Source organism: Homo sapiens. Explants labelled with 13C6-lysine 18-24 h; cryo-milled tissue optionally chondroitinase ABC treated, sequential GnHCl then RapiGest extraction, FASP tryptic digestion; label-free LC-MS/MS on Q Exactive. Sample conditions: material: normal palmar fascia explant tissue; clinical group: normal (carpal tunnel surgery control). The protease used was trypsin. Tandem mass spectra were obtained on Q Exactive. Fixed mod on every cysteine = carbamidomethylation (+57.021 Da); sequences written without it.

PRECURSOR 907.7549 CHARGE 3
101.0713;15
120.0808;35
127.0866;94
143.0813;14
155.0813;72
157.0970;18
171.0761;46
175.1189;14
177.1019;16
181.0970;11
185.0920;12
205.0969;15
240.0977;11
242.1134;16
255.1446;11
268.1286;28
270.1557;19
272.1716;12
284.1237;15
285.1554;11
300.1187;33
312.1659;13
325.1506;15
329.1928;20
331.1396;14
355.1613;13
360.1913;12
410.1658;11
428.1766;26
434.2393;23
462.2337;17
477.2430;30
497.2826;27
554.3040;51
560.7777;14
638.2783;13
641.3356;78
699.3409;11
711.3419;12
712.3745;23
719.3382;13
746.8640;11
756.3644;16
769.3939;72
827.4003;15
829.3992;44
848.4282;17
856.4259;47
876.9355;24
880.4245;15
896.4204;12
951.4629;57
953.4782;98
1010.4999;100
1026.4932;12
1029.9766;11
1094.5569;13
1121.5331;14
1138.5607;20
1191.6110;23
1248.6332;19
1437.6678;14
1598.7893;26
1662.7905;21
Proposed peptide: GFSGLQGP[Oxidation]P[Oxidation]GPP[Oxidation]GSP[Oxidation]GEQGPSGASGPAGPR - 0.35 or GFSGLQGPP[Oxidation]GP[Oxidation]P[Oxidation]GSP[Oxidation]GEQGPSGASGPAGPR - 0.30
Peak labels (top candidate): y12 1010.4999, y11 953.4782, GP-CO internal 127.0866, y7 641.3356, y9 769.3939, GP internal 155.0813, y6 554.3040, y10 856.4259, GP[Oxidation] internal 171.0761, immonium F 120.0808, P[Oxidation]GE internal 300.1187, y11^2 477.2430, P[Oxidation]GP internal 268.1286, y5 497.2826, P[Oxidation]GEQ internal 428.1766, a5 434.2393, y8 712.3745, y3 329.1928, y13 1138.5607, PS-CO internal 157.0970, b5 462.2337, a2 177.1019, GPS internal 242.1134, GP[Oxidation]P[Oxidation] internal 284.1237, b2 205.0969, GPP[Oxidation]G internal 325.1506, immonium Q 101.0713, y13-H2O^2 560.7777, y13-NH3 1121.5331, b4-H2O 331.1396, GP[Oxidation]-CO internal 143.0813, y1 175.1189, y16 1437.6678, y16^2 719.3382, y3-NH3 312.1659, PP[Oxidation]GS internal 355.1613, PS internal 185.0920, y20^2 896.4204, y2 272.1716, y2-NH3 255.1446